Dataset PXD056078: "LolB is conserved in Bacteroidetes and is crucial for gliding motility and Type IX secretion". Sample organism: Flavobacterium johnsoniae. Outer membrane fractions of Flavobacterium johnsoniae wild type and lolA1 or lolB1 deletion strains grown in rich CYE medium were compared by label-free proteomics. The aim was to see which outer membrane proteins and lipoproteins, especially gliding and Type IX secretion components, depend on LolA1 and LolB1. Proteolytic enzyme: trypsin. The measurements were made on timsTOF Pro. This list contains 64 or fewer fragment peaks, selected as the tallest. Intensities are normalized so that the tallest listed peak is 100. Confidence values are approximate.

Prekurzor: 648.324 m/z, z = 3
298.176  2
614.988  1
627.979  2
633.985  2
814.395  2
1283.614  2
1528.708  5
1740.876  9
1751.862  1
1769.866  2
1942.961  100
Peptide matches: {"TTLVLDQNLANQGSFGVK plus a calcium ion in place of two protons (+37.947 Da), site not determined": "uncertain"}
Identified fragments: 1528.708: y14; 814.395: y15++ +V; 1740.876: y16 +L; 298.176: b3-H2O; 1942.961: precursor